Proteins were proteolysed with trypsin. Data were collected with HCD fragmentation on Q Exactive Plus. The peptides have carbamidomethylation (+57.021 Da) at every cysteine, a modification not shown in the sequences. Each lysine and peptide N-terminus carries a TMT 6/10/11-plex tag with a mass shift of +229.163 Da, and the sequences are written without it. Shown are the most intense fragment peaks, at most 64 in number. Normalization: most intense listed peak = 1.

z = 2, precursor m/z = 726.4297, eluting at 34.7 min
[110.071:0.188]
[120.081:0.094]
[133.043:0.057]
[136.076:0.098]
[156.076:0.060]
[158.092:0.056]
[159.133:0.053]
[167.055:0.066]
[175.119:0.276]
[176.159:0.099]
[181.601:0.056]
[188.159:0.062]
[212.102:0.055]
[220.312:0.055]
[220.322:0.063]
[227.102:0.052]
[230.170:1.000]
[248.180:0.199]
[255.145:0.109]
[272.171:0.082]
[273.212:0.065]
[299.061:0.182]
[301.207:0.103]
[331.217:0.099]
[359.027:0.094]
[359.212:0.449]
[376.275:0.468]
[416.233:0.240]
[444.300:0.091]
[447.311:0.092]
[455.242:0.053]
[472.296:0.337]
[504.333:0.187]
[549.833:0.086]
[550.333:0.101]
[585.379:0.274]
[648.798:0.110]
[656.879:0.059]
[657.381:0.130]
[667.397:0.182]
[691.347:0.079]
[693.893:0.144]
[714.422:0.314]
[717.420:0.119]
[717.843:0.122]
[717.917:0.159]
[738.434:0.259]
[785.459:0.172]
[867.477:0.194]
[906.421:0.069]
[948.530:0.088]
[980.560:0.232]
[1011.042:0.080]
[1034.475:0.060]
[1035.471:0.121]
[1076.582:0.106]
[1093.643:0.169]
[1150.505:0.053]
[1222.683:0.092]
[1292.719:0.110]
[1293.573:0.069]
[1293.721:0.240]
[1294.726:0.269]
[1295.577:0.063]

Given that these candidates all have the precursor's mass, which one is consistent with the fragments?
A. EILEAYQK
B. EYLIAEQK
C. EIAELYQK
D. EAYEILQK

Candidate A. Matched b and y ions: 14 for A, 6 for B, 10 for C and 6 for D.

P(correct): 99%
Fragment annotation:
230.170	cleaved tag
376.275	y(1)
359.212	b(1)
472.296	b(2)
714.422	b(4)
585.379	b(3)
738.434	y(4)
980.560	y(6)
867.477	y(5)
504.333	y(2)
667.397	y(3)
785.459	b(5)
1093.643	y(7)
717.917	p-NH3^2+
717.420	p-H2O^2+
1076.582	b(7)
331.217	a(1)
136.076	Y immonium
444.300	a(2)
948.530	b(6)